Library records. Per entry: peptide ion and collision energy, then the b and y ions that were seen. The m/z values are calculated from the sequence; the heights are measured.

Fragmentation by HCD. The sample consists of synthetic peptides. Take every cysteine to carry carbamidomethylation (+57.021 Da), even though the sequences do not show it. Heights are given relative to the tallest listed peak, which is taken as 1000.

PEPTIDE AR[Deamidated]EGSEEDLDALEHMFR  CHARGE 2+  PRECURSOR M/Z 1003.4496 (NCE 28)
(175.1190 240) (y1)
(229.1295 370) (b2)
(322.1874 320) (y2)
(358.1721 110) (b3)
(453.2278 310) (y3)
(590.2867 1000) (y4)
(719.3293 670) (y5)
(760.3108 60) (b7)
(824.8672 350) (y14²⁺)
(832.4134 370) (y6)
(889.3885 660) (y15²⁺)
(903.4506 760) (y7)
(967.9311 90) (y16²⁺)
(1018.4775 830) (y8)
(1131.5615 630) (y9)
(1246.5885 640) (y10)
(1375.6311 530) (y11)
(1504.6737 310) (y12)
(1648.7272 380) (y14)
(1777.7698 370) (y15)

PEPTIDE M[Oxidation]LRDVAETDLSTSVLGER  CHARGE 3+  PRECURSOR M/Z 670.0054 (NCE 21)
(175.1190 60) (y1)
(304.1616 80) (y2)
(351.6838 20) (b6²⁺)
(361.1830 750) (y3)
(381.2112 50) (y7²⁺)
(416.2051 130) (b7²⁺)
(424.7273 60) (y8²⁺)
(466.7289 110) (b8²⁺)
(474.2671 590) (y4)
(481.2693 80) (y9²⁺)
(524.2424 1000) (b9²⁺)
(538.7828 20) (y10²⁺)
(573.3355 350) (y5)
(580.7844 610) (b10²⁺)
(589.3066 50) (y11²⁺)
(624.3005 500) (b11²⁺)
(631.3232 60) (b5)
(660.3675 570) (y6)
(674.8243 40) (b12²⁺)
(702.3604 100) (b6)
(718.3403 60) (b13²⁺)
(761.4152 550) (y7)
(767.8745 90) (b14²⁺)
(824.4166 170) (b15²⁺)
(831.4029 170) (b7)
(848.4472 780) (y8)
(852.9273 30) (b16²⁺)
(917.4485 20) (b17²⁺)
(932.4506 60) (b8)
(961.5313 120) (y9)
(1047.4775 400) (b9)
(1076.5582 60) (y10)
(1160.5616 100) (b10)
(1177.6060 20) (y11)
(1247.5936 30) (b11)

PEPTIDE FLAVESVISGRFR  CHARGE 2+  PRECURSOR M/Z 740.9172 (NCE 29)
(175.1190 410) (y1)
(261.1598 520) (b2)
(332.1969 1000) (b3)
(461.2669 670) (y8²⁺)
(575.3224 140) (y10²⁺)
(610.8409 760) (y11²⁺)
(667.3830 150) (y12²⁺)
(735.4260 230) (y6)
(921.5265 360) (y8)
(1050.5691 460) (y9)
(1149.6375 190) (y10)
(1306.7155 200) (b12)

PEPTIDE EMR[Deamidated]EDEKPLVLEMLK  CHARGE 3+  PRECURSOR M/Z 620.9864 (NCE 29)
(147.1128 180) (y1)
(260.1969 120) (y2)
(261.0904 90) (b2)
(317.1856 110) (y5²⁺)
(366.7198 30) (y6²⁺)
(391.2374 190) (y3)
(418.1755 40) (b3)
(471.7883 530) (y8²⁺)
(520.2800 300) (y4)
(535.8358 250) (y9²⁺)
(600.3571 230) (y10²⁺)
(633.3640 800) (y5)
(657.8705 640) (y11²⁺)
(722.3918 1000) (y12²⁺)
(732.4324 560) (y6)
(800.9344 170) (y13²⁺)
(845.5165 220) (y7)
(866.4546 20) (y14²⁺)
(942.5693 930) (y8)

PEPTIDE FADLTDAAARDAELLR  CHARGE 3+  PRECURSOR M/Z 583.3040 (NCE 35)
(175.1190 280) (y1)
(219.1128 210) (b2)
(334.1397 250) (b3)
(401.2871 110) (y3)
(507.7882 70) (y9²⁺)
(543.3067 540) (y10²⁺)
(600.8202 190) (y11²⁺)
(601.3668 210) (y5)
(651.3441 470) (y12²⁺)
(707.8860 590) (y13²⁺)
(765.3995 1000) (y14²⁺)
(800.9181 490) (y15²⁺)

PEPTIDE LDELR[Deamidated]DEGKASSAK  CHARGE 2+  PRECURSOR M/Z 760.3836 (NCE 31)
(147.1128 120) (y1)
(218.1499 100) (y2)
(229.1183 400) (b2)
(305.1819 90) (y3)
(358.1609 860) (b3)
(392.2140 150) (y4)
(446.7222 40) (y9²⁺)
(463.2511 190) (y5)
(471.2449 260) (b4)
(525.2647 40) (y10²⁺)
(581.8068 110) (y11²⁺)
(591.3461 40) (y6)
(646.3281 140) (y12²⁺)
(648.3675 270) (y7)
(687.3308 20) (b13²⁺)
(703.8416 90) (y13²⁺)
(743.3570 70) (b6)
(777.4101 290) (y8)
(892.4371 1000) (y9)
(1049.5222 160) (y10)
(1162.6062 40) (y11)